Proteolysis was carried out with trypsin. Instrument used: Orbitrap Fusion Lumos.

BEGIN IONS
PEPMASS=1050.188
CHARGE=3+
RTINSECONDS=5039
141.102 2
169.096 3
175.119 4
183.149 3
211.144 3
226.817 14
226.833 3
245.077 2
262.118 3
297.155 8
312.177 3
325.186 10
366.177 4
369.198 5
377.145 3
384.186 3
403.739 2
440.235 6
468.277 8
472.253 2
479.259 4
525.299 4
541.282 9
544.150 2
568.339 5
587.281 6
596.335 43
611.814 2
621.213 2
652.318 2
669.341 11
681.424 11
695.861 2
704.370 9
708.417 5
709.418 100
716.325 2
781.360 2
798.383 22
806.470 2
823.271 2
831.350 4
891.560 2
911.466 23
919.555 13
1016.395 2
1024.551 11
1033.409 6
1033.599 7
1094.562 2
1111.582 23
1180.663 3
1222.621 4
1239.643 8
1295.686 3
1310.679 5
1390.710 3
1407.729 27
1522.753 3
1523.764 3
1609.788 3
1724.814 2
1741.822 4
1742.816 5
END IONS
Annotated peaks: 175.119 y1 +R, 312.177 y2 +H, 369.198 y3 +G, 440.235 y4 +A, 541.282 y5 +T, 669.341 y6 +Q, 798.383 y7 +E, 911.466 y8 +I, 1024.551 y9 +I, 1111.582 y10 +S, 1239.643 y11 +Q, 1310.679 y12 +A, 1407.729 y13 +P, 704.370 y13 2+, 1522.753 y14 +D, 1609.788 y15 +S, 1724.814 y16 +D, 468.277 b1 +[+304.2071]-Y, 525.299 b2 +G, 596.335 b3 +A, 709.418 b4 +I, 806.470 b5 +P, 919.555 b6 +I, 1033.599 b7 +N, 1180.663 b8 +F, 1295.686 b9 +D, 1741.822 b13, 652.318 y6-NH3, 781.360 y7-NH3, 1094.562 y10-NH3, 1222.621 y11-NH3, 611.814 y11-NH3 2+, 1390.710 y13-NH3, 695.861 y13-NH3 2+, 568.339 a3, 681.424 a4, 891.560 a6, 141.102 internal-PA-CO, 169.096 internal-PA, 183.149 internal-IP-CO, 211.144 internal-IP, 245.077 internal-DE, 262.118 internal-NF, 297.155 internal-PAQ, 325.186 internal-PIN, 377.145 internal-NFD, 384.186 internal-PAQS, 472.253 internal-PINF, 587.281 internal-PINFD, 716.325 internal-PINFDE, 1523.764 y14 M+1, 1742.816 b13 M+1
Interpretation: [+304.2071]-YGAIPINFDEDSDPAQSIIEQTAGHR, probability 99%
PTMs: a TMTpro tag on the N-terminus
Monoisotopic mass: 3147.5434 Da
Cleavages seen: 25 of 25
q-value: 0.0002
Precursor neutral mass: 3147.542 Da
Residues the ladder does not order: none